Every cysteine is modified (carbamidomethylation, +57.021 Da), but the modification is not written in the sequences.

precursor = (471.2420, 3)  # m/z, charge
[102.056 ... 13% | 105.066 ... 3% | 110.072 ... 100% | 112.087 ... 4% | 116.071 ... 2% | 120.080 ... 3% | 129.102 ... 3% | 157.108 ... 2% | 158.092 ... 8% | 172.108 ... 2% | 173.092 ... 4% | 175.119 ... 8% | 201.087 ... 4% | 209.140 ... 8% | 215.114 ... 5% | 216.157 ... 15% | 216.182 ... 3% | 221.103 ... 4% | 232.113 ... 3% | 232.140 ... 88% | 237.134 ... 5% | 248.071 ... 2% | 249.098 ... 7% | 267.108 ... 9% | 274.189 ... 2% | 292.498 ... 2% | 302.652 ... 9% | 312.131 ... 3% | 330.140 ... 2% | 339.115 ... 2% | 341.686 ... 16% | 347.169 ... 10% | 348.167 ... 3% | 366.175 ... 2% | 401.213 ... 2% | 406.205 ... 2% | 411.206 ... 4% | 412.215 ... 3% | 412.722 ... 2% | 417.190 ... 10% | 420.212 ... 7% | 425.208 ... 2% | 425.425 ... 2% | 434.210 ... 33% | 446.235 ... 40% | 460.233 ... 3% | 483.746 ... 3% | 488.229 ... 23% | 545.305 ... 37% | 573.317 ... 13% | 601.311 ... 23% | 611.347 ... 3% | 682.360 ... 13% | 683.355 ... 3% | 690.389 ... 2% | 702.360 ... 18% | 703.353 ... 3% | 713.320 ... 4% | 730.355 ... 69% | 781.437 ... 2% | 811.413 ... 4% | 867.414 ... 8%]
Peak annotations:
102.06  Imm-E
110.07  Imm-H
112.09  Imm-R-NH3
157.11  y1-H2O
158.09  y1-NH3
173.09  int. EA-CO
175.12  y1
201.09  int. EA
209.14  int. HV-CO
215.11  y2-NH3
232.14  y2
237.13  int. HV
249.10  int. EH-H2O
267.11  int. EH
330.14  y3-NH3
341.69  y6²⁺
347.17  y3
348.17  int. EHV-H2O
366.18  int. EHV
406.21  y7²⁺
417.19  b3
425.21  b7-H2O²⁺
434.21  b7²⁺
446.24  y4
460.23  a4
483.75  b8²⁺
488.23  b4
545.31  y5
573.32  a5
601.31  b5
682.36  y6
702.36  a6
730.36  b6
811.41  y7
867.41  b7
Best candidate: RMEAIEHVVDGR 0.99
Mods: none
Chemical formula: C58H98N20O19S
Theoretical neutral mass: 1410.7038 Da
Cleavages seen: 9 of 11
Order not fixed by the main ion series: R1-E3

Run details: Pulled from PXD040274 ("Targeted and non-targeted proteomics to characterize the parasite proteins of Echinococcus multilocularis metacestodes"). Material from Echinococcus multilocularis was analysed. Conditions of this sample: material: metacestode vesicle tissue; method: nanoLC C18, Q Exactive, data-dependent label-free. Enzyme: trypsin. Precursors were fragmented using HCD.